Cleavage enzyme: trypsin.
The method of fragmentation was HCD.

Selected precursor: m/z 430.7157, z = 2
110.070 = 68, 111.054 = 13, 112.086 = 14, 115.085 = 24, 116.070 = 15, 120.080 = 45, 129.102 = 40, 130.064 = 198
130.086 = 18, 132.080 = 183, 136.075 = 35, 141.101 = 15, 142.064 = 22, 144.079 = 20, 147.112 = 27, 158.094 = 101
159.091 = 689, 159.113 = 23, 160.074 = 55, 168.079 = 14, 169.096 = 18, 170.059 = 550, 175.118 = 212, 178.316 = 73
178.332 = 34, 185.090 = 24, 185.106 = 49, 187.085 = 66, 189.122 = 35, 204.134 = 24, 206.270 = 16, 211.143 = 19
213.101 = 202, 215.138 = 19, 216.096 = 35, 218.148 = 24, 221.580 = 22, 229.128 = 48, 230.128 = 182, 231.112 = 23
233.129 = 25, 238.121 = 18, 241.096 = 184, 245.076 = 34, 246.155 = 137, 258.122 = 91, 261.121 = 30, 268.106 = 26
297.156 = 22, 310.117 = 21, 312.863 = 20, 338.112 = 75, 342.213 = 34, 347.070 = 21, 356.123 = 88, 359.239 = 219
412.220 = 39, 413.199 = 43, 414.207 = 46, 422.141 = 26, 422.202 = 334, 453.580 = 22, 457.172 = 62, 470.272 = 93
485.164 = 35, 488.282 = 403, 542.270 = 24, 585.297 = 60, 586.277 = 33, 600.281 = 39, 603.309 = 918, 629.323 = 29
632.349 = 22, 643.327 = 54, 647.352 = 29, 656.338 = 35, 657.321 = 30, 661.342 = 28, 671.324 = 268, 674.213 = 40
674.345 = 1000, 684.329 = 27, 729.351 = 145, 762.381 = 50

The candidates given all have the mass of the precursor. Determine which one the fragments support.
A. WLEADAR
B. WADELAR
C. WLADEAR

B = WADELAR. Matching b and y ions: 3 for A, 7 for B and 3 for C.

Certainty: 0.99
Fragment matches: 112.09: immonium R-NH3; 158.09: y1-NH3; 159.09: immonium W; 175.12: y1; 229.13: y2-NH3; 230.13: a2; 245.08: DE internal; 246.16: y2; 258.12: b2; 342.21: y3-NH3; 359.24: y3; 422.20: precursor-NH3^2+; 470.27: y4-H2O; 488.28: y4; 585.30: y5-H2O; 586.28: y5-NH3; 603.31: y5; 656.34: y6-H2O; 657.32: y6-NH3; 674.35: y6